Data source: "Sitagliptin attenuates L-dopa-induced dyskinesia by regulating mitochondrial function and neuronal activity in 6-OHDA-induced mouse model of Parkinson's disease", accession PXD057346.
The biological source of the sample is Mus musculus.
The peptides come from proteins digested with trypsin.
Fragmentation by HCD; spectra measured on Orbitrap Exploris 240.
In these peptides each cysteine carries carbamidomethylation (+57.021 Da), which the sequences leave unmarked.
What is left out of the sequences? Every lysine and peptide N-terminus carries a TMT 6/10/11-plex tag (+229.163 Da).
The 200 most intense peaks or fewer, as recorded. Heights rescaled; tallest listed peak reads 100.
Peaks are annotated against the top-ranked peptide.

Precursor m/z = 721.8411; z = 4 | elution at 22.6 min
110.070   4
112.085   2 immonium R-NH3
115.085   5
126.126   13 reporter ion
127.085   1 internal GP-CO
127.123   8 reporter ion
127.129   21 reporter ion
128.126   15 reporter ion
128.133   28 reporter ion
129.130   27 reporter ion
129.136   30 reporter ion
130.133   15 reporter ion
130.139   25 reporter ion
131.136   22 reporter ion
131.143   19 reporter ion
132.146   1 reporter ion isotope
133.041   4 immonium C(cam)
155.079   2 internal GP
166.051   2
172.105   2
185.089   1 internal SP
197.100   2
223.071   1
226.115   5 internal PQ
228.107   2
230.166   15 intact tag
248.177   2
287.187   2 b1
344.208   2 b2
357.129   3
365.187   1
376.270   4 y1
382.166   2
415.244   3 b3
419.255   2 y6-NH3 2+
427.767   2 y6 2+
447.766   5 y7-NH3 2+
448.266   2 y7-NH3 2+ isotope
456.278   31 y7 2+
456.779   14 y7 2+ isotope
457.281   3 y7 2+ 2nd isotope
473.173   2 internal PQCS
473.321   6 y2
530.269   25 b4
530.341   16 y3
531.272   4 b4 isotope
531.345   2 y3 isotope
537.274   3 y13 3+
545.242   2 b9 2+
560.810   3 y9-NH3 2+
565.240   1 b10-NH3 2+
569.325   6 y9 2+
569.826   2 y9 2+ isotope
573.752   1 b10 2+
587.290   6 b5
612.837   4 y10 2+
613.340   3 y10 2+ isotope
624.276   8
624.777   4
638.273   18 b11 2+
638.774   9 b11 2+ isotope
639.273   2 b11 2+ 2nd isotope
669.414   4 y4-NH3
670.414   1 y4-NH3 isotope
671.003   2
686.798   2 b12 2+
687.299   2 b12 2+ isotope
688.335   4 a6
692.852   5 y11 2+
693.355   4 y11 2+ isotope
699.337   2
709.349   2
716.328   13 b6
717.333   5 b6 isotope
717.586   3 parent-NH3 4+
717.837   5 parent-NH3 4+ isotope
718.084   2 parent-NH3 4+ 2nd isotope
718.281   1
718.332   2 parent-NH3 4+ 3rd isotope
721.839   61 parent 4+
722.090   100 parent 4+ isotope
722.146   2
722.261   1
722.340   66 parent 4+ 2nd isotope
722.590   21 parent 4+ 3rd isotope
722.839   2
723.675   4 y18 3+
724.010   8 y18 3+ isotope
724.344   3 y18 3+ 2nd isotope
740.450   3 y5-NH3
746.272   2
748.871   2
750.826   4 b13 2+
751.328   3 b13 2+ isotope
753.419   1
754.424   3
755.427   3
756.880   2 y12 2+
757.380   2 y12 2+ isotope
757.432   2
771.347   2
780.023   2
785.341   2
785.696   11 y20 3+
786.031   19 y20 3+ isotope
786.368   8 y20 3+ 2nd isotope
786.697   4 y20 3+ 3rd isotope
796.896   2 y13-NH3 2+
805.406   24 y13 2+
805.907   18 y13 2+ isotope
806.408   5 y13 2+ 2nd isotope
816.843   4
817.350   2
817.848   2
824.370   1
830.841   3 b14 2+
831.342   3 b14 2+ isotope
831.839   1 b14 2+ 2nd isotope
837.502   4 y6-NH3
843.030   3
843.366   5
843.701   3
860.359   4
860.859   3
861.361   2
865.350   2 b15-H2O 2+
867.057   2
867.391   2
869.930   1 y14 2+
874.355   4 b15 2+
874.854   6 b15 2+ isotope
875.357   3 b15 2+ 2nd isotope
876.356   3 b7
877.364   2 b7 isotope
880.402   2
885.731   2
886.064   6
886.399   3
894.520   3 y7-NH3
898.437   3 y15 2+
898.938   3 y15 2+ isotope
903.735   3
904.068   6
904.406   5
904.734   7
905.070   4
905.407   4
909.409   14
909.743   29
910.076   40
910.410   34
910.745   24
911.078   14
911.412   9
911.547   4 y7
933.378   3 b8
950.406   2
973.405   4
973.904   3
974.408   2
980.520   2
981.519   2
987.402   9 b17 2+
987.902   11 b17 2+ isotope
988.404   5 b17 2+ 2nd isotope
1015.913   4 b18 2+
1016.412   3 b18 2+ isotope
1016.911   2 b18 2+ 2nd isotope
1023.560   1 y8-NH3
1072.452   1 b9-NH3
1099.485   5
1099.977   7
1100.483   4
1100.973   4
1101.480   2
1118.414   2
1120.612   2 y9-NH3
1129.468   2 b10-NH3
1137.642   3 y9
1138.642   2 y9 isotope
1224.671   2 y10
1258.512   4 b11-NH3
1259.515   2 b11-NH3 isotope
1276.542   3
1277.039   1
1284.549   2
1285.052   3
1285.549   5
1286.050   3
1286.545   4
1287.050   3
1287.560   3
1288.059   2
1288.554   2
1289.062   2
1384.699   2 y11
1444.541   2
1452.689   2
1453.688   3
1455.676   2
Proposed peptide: GGAN[Deamidated]GECGRGEPQCSPEGPARGPK
Posterior probability: 99%
Mods: deamidation on N4
Molecular formula: C111[13C]8H192N36[15N]2O41S2
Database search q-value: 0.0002
Source protein: Potassium/sodium hyperpolarization-activated cyclic nucleotide-gated channel 2 (Hcn2, O88703)